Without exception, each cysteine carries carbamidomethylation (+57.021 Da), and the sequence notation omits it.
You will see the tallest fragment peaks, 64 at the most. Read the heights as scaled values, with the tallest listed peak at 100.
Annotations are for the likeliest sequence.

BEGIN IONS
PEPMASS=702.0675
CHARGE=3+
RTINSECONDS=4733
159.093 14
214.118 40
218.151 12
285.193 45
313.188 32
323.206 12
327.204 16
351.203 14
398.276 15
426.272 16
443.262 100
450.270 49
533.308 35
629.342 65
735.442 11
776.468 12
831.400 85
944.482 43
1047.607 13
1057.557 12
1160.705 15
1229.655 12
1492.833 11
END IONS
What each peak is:
ion	m/z
y2 +AK	218.151
y4 +PQ	443.262
y5 +W	629.342
y7 +SD	831.400
y8 +I	944.482
y11 +TAL	1229.655
b3 +VGG	214.118
b4 +V	313.188
b5 +L	426.272
b9	776.468
b13	1160.705
a4	285.193
a5	398.276
int GGVL	327.204
int PGPV	351.203
int PGPVV	450.270
Imm-W	159.093
Proposed sequence: VGGVLPGPVVTALISDWPQAK
Estimated confidence: 0.99
Elemental formula: C98H158N24O27 | Backbone bonds with an ion: 10 of 20 | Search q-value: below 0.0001 | Source protein: Ribitol dehydrogenase (BruAb2_0912, Q576Y5) | Position in protein: 178-198 | Observed mass: 2103.181 Da | Order not fixed by the main ion series: V1-G3, P6-V9, T11-L13, S15-D16, P18-Q19, A20-K21

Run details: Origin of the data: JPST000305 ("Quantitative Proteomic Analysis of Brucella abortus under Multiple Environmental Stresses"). The sample material stems from Brucella abortus. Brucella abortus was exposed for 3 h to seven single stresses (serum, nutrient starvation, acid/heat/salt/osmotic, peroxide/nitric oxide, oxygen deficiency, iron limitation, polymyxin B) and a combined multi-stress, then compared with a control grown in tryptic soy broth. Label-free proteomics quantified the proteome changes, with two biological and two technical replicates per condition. Sample conditions: strain: 104-M; material: cells. Enzyme used for proteolysis: trypsin. Note that the instrument was Q Exactive.